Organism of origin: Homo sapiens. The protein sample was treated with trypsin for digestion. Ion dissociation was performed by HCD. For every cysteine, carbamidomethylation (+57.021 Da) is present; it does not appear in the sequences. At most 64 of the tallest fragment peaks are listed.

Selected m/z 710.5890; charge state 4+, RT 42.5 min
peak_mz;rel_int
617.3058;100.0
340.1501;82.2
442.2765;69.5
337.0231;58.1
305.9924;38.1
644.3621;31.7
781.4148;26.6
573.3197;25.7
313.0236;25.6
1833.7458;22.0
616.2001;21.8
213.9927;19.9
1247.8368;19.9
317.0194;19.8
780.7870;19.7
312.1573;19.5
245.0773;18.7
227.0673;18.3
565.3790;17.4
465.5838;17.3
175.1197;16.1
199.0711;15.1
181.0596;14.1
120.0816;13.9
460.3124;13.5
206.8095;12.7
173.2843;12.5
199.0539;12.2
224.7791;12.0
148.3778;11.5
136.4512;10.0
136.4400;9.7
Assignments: 175.1197 (y1 +R); 442.2765 (y4 +PIG); 573.3197 (y5 +M); 644.3621 (y6 +A); 781.4148 (y7 +H); 617.3058 (y11^2+); 245.0773 (b2 +ED); 227.0673 (b2-18); 340.1501 (b3-18)
Putative peptide: EDLAYM(ox)NHIMVSVSPPEEHAMPIGR 0.45; EDLAYMNHIM(ox)VSVSPPEEHAMPIGR 0.45
Protein: Transcription factor ETV6 (ETV6, P41212) | Location: 310-334 | Precursor neutral mass: 2838.327 Da